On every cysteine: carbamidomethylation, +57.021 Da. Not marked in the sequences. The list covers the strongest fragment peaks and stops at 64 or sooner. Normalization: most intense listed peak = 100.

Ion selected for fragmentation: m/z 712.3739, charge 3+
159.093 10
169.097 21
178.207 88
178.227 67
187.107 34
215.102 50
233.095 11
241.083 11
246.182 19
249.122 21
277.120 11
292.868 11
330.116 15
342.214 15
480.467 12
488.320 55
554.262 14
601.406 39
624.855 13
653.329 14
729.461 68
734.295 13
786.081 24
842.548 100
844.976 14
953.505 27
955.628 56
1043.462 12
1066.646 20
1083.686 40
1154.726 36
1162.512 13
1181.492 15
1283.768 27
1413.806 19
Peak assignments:
- a2, 187.107
- b2, 215.102
- int(MT), 233.095
- y2, 246.182
- int(TF), 249.122
- int(FE), 277.120
- int(K[+114.0429]V), 342.214
- y3, 488.320
- y4, 601.406
- y5, 729.461
- y6, 842.548
- y13(2+), 844.976
- y7, 955.628
- y8-NH3, 1066.646
- y8, 1083.686
- y9, 1154.726
- y10, 1283.768
Hits:
#1 VDMTFEEEAQLLQLK[+114.0429]VK	very high, 99%
PTMs: a diglycine remnant of ubiquitin on K15; Formula: C94H155N23O31S; Theoretical neutral mass: 2134.0980 Da; Precursor error: +0.9 ppm; Share of listed intensity explained: 61%; Bonds covered: 11 of 16; Protein's organism: Homo sapiens; Measured neutral mass: 2134.100 Da; Stretches of unproven order: V1-D2, M3-T4, F5-E7, V16-K17

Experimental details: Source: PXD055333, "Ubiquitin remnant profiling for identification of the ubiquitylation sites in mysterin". Source organism: Homo sapiens. The sample: strain: HEK293T; material: cells; genotype: mysterin RING finger and RZ finger mutant (H4014N/H4509A) overexpression; extract: K-ε-GG ubiquitin remnant peptide enrichment. Protein cleavage by trypsin. Instrument used: Orbitrap Fusion Lumos. Fragmentation used: HCD.